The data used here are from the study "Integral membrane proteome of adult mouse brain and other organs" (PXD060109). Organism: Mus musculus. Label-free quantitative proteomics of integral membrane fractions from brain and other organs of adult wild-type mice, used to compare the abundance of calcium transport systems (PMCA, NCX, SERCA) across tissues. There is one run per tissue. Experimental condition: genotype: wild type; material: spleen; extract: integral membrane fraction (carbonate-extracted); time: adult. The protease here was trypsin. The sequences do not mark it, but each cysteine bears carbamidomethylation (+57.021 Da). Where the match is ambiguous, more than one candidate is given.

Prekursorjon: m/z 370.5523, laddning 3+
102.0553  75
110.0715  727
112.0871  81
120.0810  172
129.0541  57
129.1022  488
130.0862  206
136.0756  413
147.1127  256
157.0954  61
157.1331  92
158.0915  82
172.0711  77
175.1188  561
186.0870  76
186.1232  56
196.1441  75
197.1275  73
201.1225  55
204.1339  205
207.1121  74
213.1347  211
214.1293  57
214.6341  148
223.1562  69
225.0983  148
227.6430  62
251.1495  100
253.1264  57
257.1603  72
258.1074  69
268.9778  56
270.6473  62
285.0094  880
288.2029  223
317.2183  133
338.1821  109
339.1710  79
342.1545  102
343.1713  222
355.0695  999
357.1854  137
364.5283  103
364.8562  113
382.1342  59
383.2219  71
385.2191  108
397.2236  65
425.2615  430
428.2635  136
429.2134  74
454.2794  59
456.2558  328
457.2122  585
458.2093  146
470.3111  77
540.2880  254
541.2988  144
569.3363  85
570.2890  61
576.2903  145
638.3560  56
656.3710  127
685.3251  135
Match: AREVISHIGK (almost certain)
Modified residues: none | Chemical formula: C48H84N16O14 | Calculated monoisotopic mass: 1108.6353 Da | Precursor error: -0.2 ppm | Share of listed intensity explained: 33% | Cleavages seen: 7 of 9 | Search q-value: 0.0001 | Protein: Syntaxin-18 (Stx18, Q8VDS8) | Neutral mass: 1108.635 Da | Residues the ladder does not order: A1-E3
Annotated peaks: immonium E at 102.0553; immonium H at 110.0715; immonium R-NH3 at 112.0871; y1-H2O at 129.1022; y1-NH3 at 130.0862; y1 at 147.1127; y2-H2O at 186.1232; y2 at 204.1339; y4^2 at 227.6430; y3 at 317.2183; int. ISH at 338.1821; b3-H2O at 339.1710; b3 at 357.1854; int. REV at 385.2191; b7^2 at 397.2236; a4 at 428.2635; y4 at 454.2794; b4 at 456.2558; y5 at 541.2988; b5 at 569.3363; b6-H2O at 638.3560; b6 at 656.3710